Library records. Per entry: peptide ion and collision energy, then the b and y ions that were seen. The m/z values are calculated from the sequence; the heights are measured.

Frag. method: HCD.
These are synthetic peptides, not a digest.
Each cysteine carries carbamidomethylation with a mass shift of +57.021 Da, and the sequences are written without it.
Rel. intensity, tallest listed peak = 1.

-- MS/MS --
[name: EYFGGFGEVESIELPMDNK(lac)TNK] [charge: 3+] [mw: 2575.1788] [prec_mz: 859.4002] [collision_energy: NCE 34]
M/Z       Abundance annotation
147.113   0.06      y1
181.605   0.01      y3^2
261.156   0.06      y2
293.113   0.08      b2
362.203   0.07      y3
440.182   0.01      b3
510.245   0.28      y8^2
554.225   0.02      b5
562.320   0.05      y4
566.787   0.03      y9^2
676.362   0.16      y5
701.293   0.05      b6
758.314   0.03      b7
791.389   0.17      y6
887.357   0.12      b8
922.430   0.17      y7
986.425   0.08      b9
1019.483  1.00      y8
1115.468  0.03      b10
1132.567  0.12      y9
1202.500  0.05      b11
1261.609  0.09      y10
1315.584  0.01      b12
1374.693  0.01      y11
1444.627  0.02      b13
1461.725  0.02      y12
1590.768  0.01      y13

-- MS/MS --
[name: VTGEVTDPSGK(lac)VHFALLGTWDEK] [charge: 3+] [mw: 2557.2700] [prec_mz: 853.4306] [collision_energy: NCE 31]
M/Z       Abundance annotation
147.113   0.07      y1
201.123   0.76      b2
258.145   0.15      b3
276.155   0.26      y2
387.187   0.71      b4
391.182   0.15      y3
577.262   0.08      y4
587.304   0.07      b6
590.306   0.12      y10^2
678.309   0.11      y5
735.331   0.30      y6
799.383   0.15      b8
799.396   0.15      b15^2
836.938   0.09      y14^2
848.415   0.15      y7
880.454   0.04      y15^2
912.481   0.02      b17^2
928.981   1.00      y16^2
961.499   0.11      y8
986.494   0.21      y17^2
991.515   0.01      b19^2
1032.536  0.17      y9
1037.018  0.25      y18^2
1086.552  0.02      y19^2
1151.073  0.01      y20^2
1179.584  0.16      y21^2
1179.604  0.16      y10
1230.108  0.05      y22^2
1316.663  0.15      y11
1415.732  0.03      y12
1672.869  0.02      y14
1759.901  0.08      y15

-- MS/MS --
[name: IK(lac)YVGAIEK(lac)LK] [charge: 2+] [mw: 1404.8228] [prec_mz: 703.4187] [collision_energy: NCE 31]
M/Z       Abundance annotation
147.113   0.24      y1
260.197   0.05      y2
314.207   1.00      b2
460.313   0.12      y3
477.271   0.27      b3
576.339   0.07      b4
589.356   0.08      y4
630.366   0.01      b10^2
646.877   0.02      y10^2
702.440   0.08      y5
704.398   0.53      b6
773.477   0.04      y6
817.482   0.02      b7
830.498   0.44      y7
929.567   0.34      y8
946.524   0.07      b8
1292.746  0.06      y10

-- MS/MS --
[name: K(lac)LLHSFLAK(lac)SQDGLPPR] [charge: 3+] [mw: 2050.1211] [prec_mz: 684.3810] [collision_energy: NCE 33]
M/Z       Abundance annotation
175.119   0.27      y1
185.116   0.06      y3^2
272.172   0.07      y2
314.207   0.04      b2
369.224   1.00      y3
399.729   0.03      b6^2
427.292   0.03      b3
435.227   0.06      y8^2
482.309   0.07      y4
535.285   0.04      y9^2
539.330   0.58      y5
564.350   0.11      b4
570.804   0.03      y10^2
591.848   0.04      b9^2
635.364   0.07      b10^2
651.382   0.09      b5
654.357   0.42      y6
744.396   0.02      y13^2
782.416   0.20      y7
798.451   0.22      b6
869.448   0.55      y8
911.535   0.32      b7
982.572   0.48      b8
1069.564  0.24      y9
1140.601  0.12      y10
1182.688  0.17      b9
1269.720  0.05      b10
1569.827  0.03      b13

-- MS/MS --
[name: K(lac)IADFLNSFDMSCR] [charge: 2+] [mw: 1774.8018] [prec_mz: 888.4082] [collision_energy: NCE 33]
M/Z       Abundance annotation
175.119   1.00      y1
314.207   0.88      b2
385.245   0.51      b3
500.271   0.37      b4
647.340   0.17      b5

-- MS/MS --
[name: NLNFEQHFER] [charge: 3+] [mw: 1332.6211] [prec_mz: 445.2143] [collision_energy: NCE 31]
M/Z       Abundance annotation
175.119   1.00      y1
226.119   0.04      y3^2
228.134   0.54      b2
294.648   0.29      y4^2
304.162   0.51      y2
342.177   0.11      b3
358.677   0.02      y5^2
423.199   0.36      y6^2
451.230   0.84      y3
496.733   0.61      y7^2
553.754   0.78      y8^2
588.289   0.63      y4
610.296   0.04      y9^2
618.288   0.02      b5
716.347   0.45      y5
845.390   0.62      y6
992.458   0.07      y7
1106.501  0.01      y8

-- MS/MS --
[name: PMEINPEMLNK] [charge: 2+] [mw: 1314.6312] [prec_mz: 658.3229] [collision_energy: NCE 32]
M/Z       Abundance annotation
147.113   0.85      y1
229.101   1.00      b2
261.156   0.36      y2
358.143   0.96      b3
374.240   0.14      y3
471.227   0.22      b4
505.280   0.31      y4
585.270   0.25      b5
731.376   0.42      y6
811.365   0.19      b7
845.419   0.15      y7
942.406   0.12      b8
958.503   0.19      y8
1055.490  0.06      b9
1087.545  0.46      y9
1169.533  0.01      b10
1218.586  0.38      y10

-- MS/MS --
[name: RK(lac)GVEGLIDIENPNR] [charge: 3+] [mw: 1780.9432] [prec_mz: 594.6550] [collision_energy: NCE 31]
M/Z       Abundance annotation
175.119   0.27      y1
193.611   0.04      y3^2
257.161   0.70      b4^2
386.215   0.55      y3
406.735   0.15      b7^2
485.751   0.02      y8^2
500.258   0.45      y4
513.314   0.24      b4
520.790   0.13      b9^2
629.300   1.00      y5
699.378   0.67      b6
742.384   0.16      y6
812.462   0.89      b7
857.411   0.88      y7
970.495   0.17      y8
1040.573  0.27      b9

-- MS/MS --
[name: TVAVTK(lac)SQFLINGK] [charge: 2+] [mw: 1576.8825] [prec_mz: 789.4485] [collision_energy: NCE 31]
M/Z       Abundance annotation
147.113   0.15      y1
201.123   0.98      b2
204.134   0.22      y2
272.160   1.00      b3
318.177   0.42      y3
371.229   0.14      b4
431.261   0.28      y4
472.277   0.04      b5
544.345   0.25      y5
553.814   0.04      y9^2
604.338   0.08      y10^2
691.414   0.20      y6
759.425   0.15      b7
819.472   0.10      y7
887.483   0.01      b8
906.504   0.43      y8
1034.552  0.01      b9
1106.620  0.19      y9
1207.668  0.42      y10
1260.720  0.01      b11
1306.737  0.07      y11
1377.774  0.13      y12
1476.842  0.02      y13

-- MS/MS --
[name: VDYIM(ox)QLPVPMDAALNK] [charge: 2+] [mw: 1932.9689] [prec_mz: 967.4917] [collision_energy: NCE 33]
M/Z       Abundance annotation
147.113   0.03      y1
215.103   0.06      b2
261.156   0.12      y2
374.240   0.10      y3
378.166   0.32      b3
445.277   0.11      y4
491.250   0.11      b4
516.314   0.17      y5
631.341   0.07      y6
638.285   0.07      b5
762.381   0.01      y7
766.344   0.09      b6
859.434   0.86      y8
860.444   0.23      y15^2
879.428   0.07      b7
958.503   0.07      y9
1055.555  1.00      y10
1075.549  0.03      b9
1168.639  0.20      y11
1296.698  0.03      y12
1443.733  0.07      y13

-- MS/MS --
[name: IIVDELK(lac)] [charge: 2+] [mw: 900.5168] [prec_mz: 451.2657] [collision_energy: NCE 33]
M/Z       Abundance annotation
227.175   0.20      b2
338.182   0.03      y5^2
461.261   0.18      y3
576.288   0.28      y4
675.356   1.00      y5
788.440   0.36      y6

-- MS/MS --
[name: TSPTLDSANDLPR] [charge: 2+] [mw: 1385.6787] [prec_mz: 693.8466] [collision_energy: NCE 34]
M/Z       Abundance annotation
175.119   0.44      y1
189.087   0.09      b2
272.172   0.24      y2
286.140   0.06      b3
385.256   0.37      y3
551.280   0.04      y10^2
599.807   0.39      y11^2
614.326   0.15      y5
685.363   0.17      y6
772.395   0.54      y7
887.411   1.00      b9
887.422   1.00      y8
1000.506  0.77      y9
1101.553  0.57      y10
1198.606  0.31      y11

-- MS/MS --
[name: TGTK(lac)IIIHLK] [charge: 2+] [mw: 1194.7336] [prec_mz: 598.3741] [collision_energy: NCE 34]
M/Z       Abundance annotation
147.113   0.48      y1
159.076   0.38      b2
260.124   0.09      b3
260.197   0.38      y2
397.256   0.70      y3
460.240   0.20      b4
468.816   0.25      y7^2
510.340   0.62      y4
519.340   0.23      y8^2
547.850   0.06      y9^2
623.424   0.80      y5
686.408   0.12      b6
736.508   1.00      y6
936.624   0.50      y7
1037.672  0.17      y8
1094.693  0.06      y9